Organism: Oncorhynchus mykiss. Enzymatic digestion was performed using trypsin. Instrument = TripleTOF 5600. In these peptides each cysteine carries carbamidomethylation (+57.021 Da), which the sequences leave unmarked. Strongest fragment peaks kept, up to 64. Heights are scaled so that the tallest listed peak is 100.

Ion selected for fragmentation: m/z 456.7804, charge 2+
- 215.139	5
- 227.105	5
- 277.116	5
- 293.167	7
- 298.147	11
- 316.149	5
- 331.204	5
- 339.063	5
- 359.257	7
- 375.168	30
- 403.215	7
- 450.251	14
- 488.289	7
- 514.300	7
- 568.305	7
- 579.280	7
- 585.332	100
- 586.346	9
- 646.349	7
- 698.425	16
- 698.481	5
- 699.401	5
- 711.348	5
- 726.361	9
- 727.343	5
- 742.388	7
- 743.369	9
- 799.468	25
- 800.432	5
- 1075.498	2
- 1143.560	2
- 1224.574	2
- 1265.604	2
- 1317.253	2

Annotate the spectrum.
| m/z | ion |
|---|---|
| 488.289 | y4 |
| 585.332 | y5 +P |
| 293.167 | y5 2+ |
| 698.425 | y6 +I |
| 799.468 | y7 +T |
| 215.139 | b2 +IT |
| 568.305 | y5-NH3 |
| 227.105 | internal PE |

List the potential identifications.
ITIPEALR (prob. 99%)

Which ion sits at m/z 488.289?
Peak m/z 488.289 -> y4: the last 4 residues (EALR), charge 1+.